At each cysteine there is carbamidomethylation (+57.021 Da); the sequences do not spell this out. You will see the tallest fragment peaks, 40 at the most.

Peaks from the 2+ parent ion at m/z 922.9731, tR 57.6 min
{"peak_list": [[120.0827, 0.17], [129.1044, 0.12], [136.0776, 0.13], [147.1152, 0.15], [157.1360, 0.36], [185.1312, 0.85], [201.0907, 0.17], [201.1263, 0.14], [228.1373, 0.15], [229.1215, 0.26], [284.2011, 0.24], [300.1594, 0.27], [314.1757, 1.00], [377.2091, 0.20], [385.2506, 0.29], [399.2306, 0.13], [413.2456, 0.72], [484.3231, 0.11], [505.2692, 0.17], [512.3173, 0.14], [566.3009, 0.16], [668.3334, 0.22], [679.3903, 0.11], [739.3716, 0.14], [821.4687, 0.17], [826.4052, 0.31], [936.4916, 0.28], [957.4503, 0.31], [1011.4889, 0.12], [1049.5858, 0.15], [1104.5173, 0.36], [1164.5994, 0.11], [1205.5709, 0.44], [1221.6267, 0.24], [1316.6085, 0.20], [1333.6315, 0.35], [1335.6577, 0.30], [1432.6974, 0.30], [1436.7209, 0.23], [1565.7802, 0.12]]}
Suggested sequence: LAEVVQTFMSAYQTEK, probability 0.99
Explained intensity: 79% | Bond coverage: 13 of 15 | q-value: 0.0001 | Protein's organism: Brochothrix thermosphacta | Observed mass: 1843.932 Da | Residues whose order the peaks leave open: L1-A2, T14-E15
Annotation:
m/z 120.0827: immonium F
m/z 129.1044: y1-H2O+
m/z 136.0776: immonium Y
m/z 147.1152: y1+
m/z 157.1360: a2+
m/z 185.1312: b2+
m/z 201.0907: int. AE
m/z 201.1263: int. EV-CO
m/z 228.1373: int. VQ
m/z 229.1215: int. EV
m/z 300.1594: int. AEV
m/z 314.1757: b3+
m/z 377.2091: y3+
m/z 385.2506: a4+
m/z 399.2306: int. AEVV
m/z 413.2456: b4+
m/z 484.3231: a5+
m/z 505.2692: y4+
m/z 512.3173: b5+
m/z 668.3334: y5+
m/z 739.3716: y6+
m/z 826.4052: y7+
m/z 957.4503: y8+
m/z 1104.5173: y9+
m/z 1205.5709: y10+
m/z 1316.6085: y11-NH3+
m/z 1333.6315: y11+
m/z 1432.6974: y12+

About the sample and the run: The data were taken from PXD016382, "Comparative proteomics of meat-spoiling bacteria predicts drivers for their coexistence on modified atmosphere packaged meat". The sample: material: bacterial cells; medium: meat simulation medium; time: exponential growth phase. Proteolysis was carried out with trypsin. Tandem mass spectra were obtained on Q Exactive HF-X by means of HCD fragmentation.